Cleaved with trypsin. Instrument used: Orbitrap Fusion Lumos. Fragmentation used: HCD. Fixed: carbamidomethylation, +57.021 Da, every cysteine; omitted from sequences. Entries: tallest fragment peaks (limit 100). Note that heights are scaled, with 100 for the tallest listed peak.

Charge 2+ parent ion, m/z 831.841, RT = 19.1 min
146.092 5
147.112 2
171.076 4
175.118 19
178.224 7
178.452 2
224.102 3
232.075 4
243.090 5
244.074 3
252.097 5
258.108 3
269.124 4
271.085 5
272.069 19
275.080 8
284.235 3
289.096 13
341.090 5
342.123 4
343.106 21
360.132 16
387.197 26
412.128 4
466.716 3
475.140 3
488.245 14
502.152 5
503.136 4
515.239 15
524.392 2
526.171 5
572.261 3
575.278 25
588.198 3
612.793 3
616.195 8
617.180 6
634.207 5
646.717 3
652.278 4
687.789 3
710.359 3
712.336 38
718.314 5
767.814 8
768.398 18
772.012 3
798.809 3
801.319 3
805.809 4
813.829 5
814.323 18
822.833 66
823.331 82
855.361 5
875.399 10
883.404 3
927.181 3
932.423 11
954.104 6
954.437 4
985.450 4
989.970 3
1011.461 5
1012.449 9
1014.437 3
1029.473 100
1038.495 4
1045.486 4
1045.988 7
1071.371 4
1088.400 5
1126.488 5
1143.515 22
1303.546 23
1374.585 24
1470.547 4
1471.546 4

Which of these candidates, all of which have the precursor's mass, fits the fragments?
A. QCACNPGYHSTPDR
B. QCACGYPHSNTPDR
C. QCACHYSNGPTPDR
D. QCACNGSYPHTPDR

A, which is QCACNPGYHSTPDR.

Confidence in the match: high
Assignments: 1029.473 -> y9, 823.331 -> p-17^2, 822.833 -> p-18^2, 712.336 -> y6, 387.197 -> y3, 575.278 -> y5, 1374.585 -> y12, 1303.546 -> y11, 1143.515 -> y10, 343.106 -> b3-17, 272.069 -> b2-17, 175.118 -> y1, 360.132 -> b3, 515.239 -> y9^2, 488.245 -> y4, 289.096 -> b2, 932.423 -> y8, 875.399 -> y7, 1012.449 -> y9-17, 616.195 -> b5-18, 767.814 -> y13^2, 275.080 -> CN internal, 617.180 -> b5-17, 502.152 -> b4-18, 634.207 -> b5, 1126.488 -> y10-17, 271.085 -> b2-18, 1088.400 -> b9, 1011.461 -> y9-18, 269.124 -> NPG internal, 342.123 -> b3-18, 1471.546 -> b13-17, 1071.371 -> b9-17, 652.278 -> y11^2, 503.136 -> b4-17, 1470.547 -> b13-18, 232.075 -> CA internal, 687.789 -> y12^2, 572.261 -> y10^2, 466.716 -> y8^2